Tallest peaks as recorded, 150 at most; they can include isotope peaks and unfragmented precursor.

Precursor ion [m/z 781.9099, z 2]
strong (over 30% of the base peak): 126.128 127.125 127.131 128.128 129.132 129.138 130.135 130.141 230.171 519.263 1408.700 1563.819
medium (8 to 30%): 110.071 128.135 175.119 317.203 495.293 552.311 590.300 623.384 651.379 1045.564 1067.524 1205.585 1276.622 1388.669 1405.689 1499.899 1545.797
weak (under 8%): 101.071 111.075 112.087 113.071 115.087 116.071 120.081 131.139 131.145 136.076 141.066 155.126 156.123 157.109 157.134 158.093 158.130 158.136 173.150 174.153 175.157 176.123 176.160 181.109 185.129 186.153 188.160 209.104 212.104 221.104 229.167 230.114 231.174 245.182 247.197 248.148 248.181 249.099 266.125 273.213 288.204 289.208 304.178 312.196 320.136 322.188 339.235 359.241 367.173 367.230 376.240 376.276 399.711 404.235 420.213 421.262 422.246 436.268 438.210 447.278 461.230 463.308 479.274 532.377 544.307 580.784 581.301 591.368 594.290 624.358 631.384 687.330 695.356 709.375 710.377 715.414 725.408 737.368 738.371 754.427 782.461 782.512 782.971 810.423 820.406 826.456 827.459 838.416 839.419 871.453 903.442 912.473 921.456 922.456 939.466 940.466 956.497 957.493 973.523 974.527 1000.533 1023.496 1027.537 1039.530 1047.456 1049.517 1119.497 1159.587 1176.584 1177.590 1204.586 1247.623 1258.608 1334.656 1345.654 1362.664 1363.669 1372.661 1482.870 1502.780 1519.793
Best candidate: [TMT6plex]-SSDAFTTQHALR
ID confidence: 99%
Modifications: a TMT 6/10/11-plex tag on the N-terminus
Monoisotopic mass: 1561.8052 Da
Precursor error: +0.1 ppm
Share of listed intensity explained: 57%
Bond coverage: 11 of 11
Organism: Homo sapiens
Stretches of unproven order: none
Labelled peaks: 101.071 Imm-Q, 110.071 Imm-H, 111.075 Imm-H M+1, 112.087 Imm-R-NH3, 120.081 Imm-F, 126.128 reporter, 127.125 reporter, 127.131 reporter, 128.128 reporter, 128.135 reporter, 129.132 reporter, 129.138 reporter, 130.135 reporter, 130.141 reporter, 131.139 reporter, 131.145 reporter, 157.109 y1-H2O, 158.093 y1-NH3, 175.119 y1, 176.123 y1 M+1, 230.171 cleaved tag, 231.174 cleaved tag M+1, 288.204 y2, 289.208 a1, 317.203 b1, 322.188 internal HAL, 359.241 y3, 367.173 internal TQH, 376.240 a2, 404.235 b2, 438.210 internal TQHA, 479.274 y4-NH3, 519.263 b3, 590.300 b4, 624.358 y5, 709.375 a5, 725.408 y6, 737.368 b5, 810.423 a6, 820.406 b6-H2O, 826.456 y7, 838.416 b6, 921.456 b7-H2O, 939.466 b7, 956.497 y8-NH3, 973.523 y8, 1027.537 y9-NH3, 1039.530 a8, 1049.517 b8-H2O, 1067.524 b8, 1159.587 y10, 1176.584 a9, 1204.586 b9

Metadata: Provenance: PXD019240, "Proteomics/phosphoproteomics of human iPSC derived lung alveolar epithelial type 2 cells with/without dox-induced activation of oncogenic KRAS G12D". The biological material was derived from Homo sapiens. The sample: strain: iPSC line with NKX2-1 GFP and SFTPC tdTomato reporters; material: iPSC-derived alveolar epithelial type 2 cells; genotype: doxycycline-inducible KRAS G12D in AAVS1; extract: whole proteome; tmt mix: doxycycline vs vehicle. Enzyme: trypsin. Instrument of acquisition: Q Exactive HF-X. Peaks come from MaxQuant's processed lists, in which most multiply charged fragments are given as 1+.